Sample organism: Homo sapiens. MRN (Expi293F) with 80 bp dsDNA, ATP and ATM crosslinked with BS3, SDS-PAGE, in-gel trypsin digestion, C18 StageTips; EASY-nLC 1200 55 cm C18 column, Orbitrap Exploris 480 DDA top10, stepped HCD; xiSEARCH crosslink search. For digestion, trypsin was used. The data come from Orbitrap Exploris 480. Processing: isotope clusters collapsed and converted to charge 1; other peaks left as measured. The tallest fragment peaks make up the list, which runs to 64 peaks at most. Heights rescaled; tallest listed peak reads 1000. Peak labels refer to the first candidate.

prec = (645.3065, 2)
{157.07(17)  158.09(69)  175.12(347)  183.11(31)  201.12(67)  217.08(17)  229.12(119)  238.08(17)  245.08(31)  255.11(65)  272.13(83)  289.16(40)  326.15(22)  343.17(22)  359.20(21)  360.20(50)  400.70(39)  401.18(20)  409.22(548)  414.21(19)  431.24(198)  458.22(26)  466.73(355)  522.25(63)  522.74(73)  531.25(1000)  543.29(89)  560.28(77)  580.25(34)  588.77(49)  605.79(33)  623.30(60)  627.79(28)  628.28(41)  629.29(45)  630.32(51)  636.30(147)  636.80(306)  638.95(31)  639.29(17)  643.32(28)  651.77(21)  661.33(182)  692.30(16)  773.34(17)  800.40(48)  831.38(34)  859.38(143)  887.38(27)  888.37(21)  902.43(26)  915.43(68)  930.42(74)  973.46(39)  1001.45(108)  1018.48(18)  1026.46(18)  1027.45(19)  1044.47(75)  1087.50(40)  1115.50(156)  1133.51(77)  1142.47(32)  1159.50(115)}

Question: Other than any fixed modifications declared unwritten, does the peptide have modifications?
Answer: No modifications to list.

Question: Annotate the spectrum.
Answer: {"158.09": "y(1)-NH3", "175.12": "y(1)", "201.12": "a(2)", "217.08": "int(DE-CO)", "229.12": "b(2)", "245.08": "int(DE)", "272.13": "y(2)-NH3", "289.16": "y(2)", "343.17": "y(3)-NH3", "360.20": "y(3)", "400.70": "y(7)-NH3^2", "401.18": "int(EDR)", "409.22": "y(7)^2", "414.21": "y(4)-NH3", "431.24": "y(4)", "458.22": "y(8)-NH3^2", "466.73": "y(8)^2", "522.25": "y(9)-H2O^2", "522.74": "y(9)-NH3^2", "531.25": "y(9)^2", "560.28": "y(5)", "580.25": "y(10)-NH3^2", "588.77": "y(10)^2", "629.29": "b(5)", "636.30": "p-H2O^2", "636.80": "p-NH3^2", "643.32": "y(6)-H2O", "661.33": "y(6)", "800.40": "y(7)-NH3", "831.38": "a(7)", "859.38": "b(7)", "902.43": "a(8)", "915.43": "y(8)-NH3", "930.42": "b(8)", "973.46": "a(9)", "1001.45": "b(9)", "1044.47": "y(9)-NH3", "1087.50": "a(10)", "1115.50": "b(10)", "1159.50": "y(10)-NH3"}

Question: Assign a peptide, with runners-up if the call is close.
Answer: LDEDRTEAANR (confidence 0.99)

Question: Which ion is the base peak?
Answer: Assignment for m/z 531.25: y(9)^2, i.e. the last 9 residues (EDRTEAANR), charge 2+.

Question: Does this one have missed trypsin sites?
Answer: 1 found, after R5.